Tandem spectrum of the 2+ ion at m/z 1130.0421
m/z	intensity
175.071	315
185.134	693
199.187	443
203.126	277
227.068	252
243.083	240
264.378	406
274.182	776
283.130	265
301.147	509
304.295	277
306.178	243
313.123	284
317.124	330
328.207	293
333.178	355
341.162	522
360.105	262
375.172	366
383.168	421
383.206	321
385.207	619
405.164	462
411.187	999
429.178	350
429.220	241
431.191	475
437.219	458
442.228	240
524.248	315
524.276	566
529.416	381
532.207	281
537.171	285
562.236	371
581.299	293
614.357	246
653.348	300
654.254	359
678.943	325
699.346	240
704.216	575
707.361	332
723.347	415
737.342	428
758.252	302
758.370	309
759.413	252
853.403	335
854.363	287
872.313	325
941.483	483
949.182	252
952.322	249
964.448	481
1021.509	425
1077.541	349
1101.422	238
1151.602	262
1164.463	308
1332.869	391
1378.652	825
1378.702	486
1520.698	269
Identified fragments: 964.448 (y9) | 1077.541 (y10) | 1378.702 (y13) | 758.370 (y14 2+) | 411.187 (b4) | 524.276 (b5) | 581.299 (b6)
What it could be:
* [-17.0265]-QAEVLGYHAMVLSTAMQGDVR - good
Mods: cyclisation to pyroglutamate on the N-terminus
Elemental formula: C97H155N27O31S2
Calculated monoisotopic mass: 2258.0824 Da
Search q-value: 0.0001
Species: Rattus norvegicus
Observed mass: 2258.070 Da
Order not shown by the fragments: Q1-V4, A9-V11, S13-R21

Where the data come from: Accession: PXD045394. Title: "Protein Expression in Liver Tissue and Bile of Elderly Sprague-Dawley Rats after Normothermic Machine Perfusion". Sample species: Rattus norvegicus. Liver tissue homogenized and lyophilized; bile after 6 h perfusion; FASP digestion and desalting; nanoHPLC (UltiMate 3000) coupled to ESI-QTOF Impact II; ProteinScape label-free quantification, emPAI for bile. The enzyme used for digestion was trypsin. The experiment used impact II as its mass spectrometer.